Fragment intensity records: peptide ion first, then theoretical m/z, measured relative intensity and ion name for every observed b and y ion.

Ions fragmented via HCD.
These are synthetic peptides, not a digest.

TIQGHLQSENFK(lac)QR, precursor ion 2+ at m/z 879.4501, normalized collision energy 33
[
175.119; 3452 "y1"
215.139; 979 "b2"
303.178; 699 "y2"
343.198; 352 "b3"
400.219; 246 "b4"
503.294; 928 "y3"
537.278; 2546 "b5"
650.362; 2959 "y4"
679.844; 3283 "y10++"
708.355; 1470 "y11++"
764.405; 2171 "y5"
772.384; 1913 "y12++"
778.421; 881 "b7"
828.926; 659 "y13++"
893.448; 1477 "y6"
980.480; 6489 "y7"
1108.538; 9999 "y8"
1221.622; 8866 "y9"
1255.607; 597 "b11"
1358.681; 1507 "y10"
1415.703; 3718 "y11"
1543.761; 1440 "y12"
]

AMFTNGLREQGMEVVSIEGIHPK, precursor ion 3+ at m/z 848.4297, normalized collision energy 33
[
147.113; 2295 "y1"
244.166; 3398 "y2"
381.224; 3457 "y3"
551.330; 2088 "y5"
603.290; 630 "b11++"
680.373; 2442 "y6"
793.457; 1804 "y7"
826.919; 6928 "y15++"
832.400; 362 "b15++"
880.489; 9857 "y8"
979.557; 9999 "y9"
1078.625; 4858 "y10"
1207.668; 5849 "y11"
1336.614; 373 "b12"
1338.709; 1251 "y12"
1395.730; 2697 "y13"
]

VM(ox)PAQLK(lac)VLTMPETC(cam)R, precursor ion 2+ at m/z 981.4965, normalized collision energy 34
[
175.119; 9999 "y1"
247.111; 7880 "b2"
415.201; 2387 "b4"
543.260; 2225 "b5"
656.344; 3159 "b6"
856.460; 2300 "b7"
]